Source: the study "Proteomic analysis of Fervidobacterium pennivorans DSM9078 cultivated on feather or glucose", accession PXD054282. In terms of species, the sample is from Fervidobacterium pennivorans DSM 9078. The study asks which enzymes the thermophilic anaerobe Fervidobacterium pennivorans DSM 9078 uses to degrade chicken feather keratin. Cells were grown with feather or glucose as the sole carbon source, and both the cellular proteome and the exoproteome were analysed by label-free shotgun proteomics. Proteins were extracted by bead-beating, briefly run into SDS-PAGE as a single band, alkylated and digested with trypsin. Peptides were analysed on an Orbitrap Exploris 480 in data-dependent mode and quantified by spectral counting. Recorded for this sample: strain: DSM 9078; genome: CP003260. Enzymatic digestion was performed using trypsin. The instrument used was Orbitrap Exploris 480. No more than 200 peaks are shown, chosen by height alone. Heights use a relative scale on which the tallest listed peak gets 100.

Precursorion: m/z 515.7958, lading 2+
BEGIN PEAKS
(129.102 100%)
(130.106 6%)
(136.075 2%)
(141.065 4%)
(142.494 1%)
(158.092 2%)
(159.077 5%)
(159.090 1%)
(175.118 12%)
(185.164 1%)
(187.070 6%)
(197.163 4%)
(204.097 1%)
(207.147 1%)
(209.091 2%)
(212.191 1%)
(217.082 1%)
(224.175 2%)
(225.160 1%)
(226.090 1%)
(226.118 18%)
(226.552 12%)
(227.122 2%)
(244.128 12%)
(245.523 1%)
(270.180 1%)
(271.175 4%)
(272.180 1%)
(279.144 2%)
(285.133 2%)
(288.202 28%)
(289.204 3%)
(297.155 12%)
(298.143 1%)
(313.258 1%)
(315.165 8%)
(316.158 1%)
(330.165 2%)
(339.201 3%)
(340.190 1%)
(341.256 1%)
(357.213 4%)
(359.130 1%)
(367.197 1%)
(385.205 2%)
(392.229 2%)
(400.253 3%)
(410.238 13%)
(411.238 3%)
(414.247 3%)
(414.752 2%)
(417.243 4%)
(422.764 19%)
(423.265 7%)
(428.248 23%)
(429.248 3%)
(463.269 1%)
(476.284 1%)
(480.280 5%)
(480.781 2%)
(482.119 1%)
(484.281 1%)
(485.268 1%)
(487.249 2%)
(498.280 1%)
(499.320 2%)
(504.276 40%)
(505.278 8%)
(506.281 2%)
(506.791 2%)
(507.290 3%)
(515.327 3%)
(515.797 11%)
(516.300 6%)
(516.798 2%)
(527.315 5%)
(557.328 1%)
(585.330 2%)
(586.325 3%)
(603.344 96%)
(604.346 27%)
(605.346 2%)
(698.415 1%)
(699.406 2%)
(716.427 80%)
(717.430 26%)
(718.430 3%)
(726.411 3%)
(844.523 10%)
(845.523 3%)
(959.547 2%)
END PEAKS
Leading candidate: ADKLVSELR [0.50]; or ADKIVSELR [0.50]
These differ only by I and L, which have the same mass.
Measured neutral mass: 1029.577 Da
What each peak is for the leading candidate: y1-NH3 = 158.092, a2 = 159.077, y1 = 175.118, b2 = 187.070, internal SE = 217.082, y4-NH3++ = 244.128, y2-NH3 = 271.175, y2-NH3 13C = 272.180, y2 = 288.202, y2 13C = 289.204, b3-H2O = 297.155, b3 = 315.165, internal SEL = 330.165, internal KLV = 341.256, internal DKL = 357.213, a4 = 400.253, b4-H2O = 410.238, b4-H2O 13C = 411.238, y7-NH3++ = 414.247, y7-NH3++ 13C = 414.752, y3 = 417.243, y7++ = 422.764, y7++ 13C = 423.265, b4 = 428.248, b4 13C = 429.248, y8++ = 480.280, y8++ 13C = 480.781, y4-NH3 = 487.249, a5 = 499.320, y4 = 504.276, y4 13C = 505.278, y4 13C2 = 506.281, parent-H2O++ = 506.791, parent++ = 515.797, parent++ 13C = 516.300, parent++ 13C2 = 516.798, b5 = 527.315, y5-H2O = 585.330, y5 = 603.344, y5 13C = 604.346, y5 13C2 = 605.346, y6-H2O = 698.415, y6-NH3 = 699.406, y6 = 716.427, y6 13C = 717.430, y6 13C2 = 718.430, y7 = 844.523, y7 13C = 845.523, y8 = 959.547